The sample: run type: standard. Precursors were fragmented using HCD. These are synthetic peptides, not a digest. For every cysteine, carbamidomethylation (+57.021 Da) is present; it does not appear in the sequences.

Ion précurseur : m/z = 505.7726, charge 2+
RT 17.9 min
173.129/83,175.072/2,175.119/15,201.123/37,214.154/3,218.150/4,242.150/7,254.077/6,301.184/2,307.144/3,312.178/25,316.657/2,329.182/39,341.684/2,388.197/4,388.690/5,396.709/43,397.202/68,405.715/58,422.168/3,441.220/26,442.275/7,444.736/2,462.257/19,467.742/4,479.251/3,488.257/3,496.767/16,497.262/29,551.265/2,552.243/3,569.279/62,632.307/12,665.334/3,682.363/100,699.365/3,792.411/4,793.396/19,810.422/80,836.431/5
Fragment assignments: 175.119 (y1), 312.178 (y2), 441.220 (y3), 569.279 (y4), 682.363 (y5), 341.684 (y5²⁺), 810.422 (y6), 405.715 (y6²⁺), 462.257 (y7²⁺), 201.123 (b2), 329.182 (b3), 699.365 (b6), 836.431 (b7), 551.265 (y4-H2O), 665.334 (y5-NH3), 792.411 (y6-H2O), 793.396 (y6-NH3), 396.709 (y6-H2O²⁺), 397.202 (y6-NH3²⁺), 173.129 (a2), 301.184 (a3), 496.767 (parent-H2O²⁺), 497.262 (parent-NH3²⁺), 214.154 (int LQ-CO), 242.150 (int LQ)
Proposed sequence: SLQLQEHR, 0.99
Calculated monoisotopic mass: 1009.5305 Da
Precursor error: +0.2 ppm
Explained intensity: 92%
Bond coverage: 7 of 7
Measured neutral mass: 1009.531 Da
Order not shown by the fragments: none